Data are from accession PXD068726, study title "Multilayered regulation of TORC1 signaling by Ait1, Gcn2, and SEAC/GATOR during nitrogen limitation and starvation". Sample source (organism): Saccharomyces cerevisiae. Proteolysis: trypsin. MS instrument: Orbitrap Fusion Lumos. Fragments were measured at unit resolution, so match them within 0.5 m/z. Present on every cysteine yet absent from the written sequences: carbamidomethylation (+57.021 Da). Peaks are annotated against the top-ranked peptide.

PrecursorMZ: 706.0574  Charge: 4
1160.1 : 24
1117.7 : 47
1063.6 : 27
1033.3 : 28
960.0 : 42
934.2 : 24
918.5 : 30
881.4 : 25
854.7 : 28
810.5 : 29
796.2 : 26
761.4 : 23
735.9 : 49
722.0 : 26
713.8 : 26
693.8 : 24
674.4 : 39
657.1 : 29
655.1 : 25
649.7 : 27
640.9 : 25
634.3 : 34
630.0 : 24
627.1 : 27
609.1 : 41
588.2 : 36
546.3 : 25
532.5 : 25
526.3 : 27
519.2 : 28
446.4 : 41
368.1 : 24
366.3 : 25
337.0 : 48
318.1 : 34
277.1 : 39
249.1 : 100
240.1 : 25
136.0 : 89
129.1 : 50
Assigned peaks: 318.1 is y4 | 446.4 is y5 +K | 934.2 is y9 | 1063.6 is y10 +E | 532.5 is y10++ | 1033.3 is y18++ | 277.1 is b2 +LY | 519.2 is b4 +EL | 129.1 is y1-H2O | 735.9 is y20-H3PO4+++ | 588.2 is b5-H3PO4 | 960.0 is b16-H3PO4++ | 249.1 is a2 | 854.7 is y15++ or b21+++ | 136.0 is imm. Y
Top candidate: LYELS[Phospho]AEDLEKEEEEEDEDKGGGK - 0.90
Mods: phosphorylation on S5; Formula: C114H178N27O54P; Theoretical neutral mass: 2820.1750 Da; Mass error: +9.0 ppm; Bond coverage: 7 of 23; Protein: Signal transduction protein MDG1 (MDG1, P53885); Location: 229-252; Protein's organism: Saccharomyces cerevisiae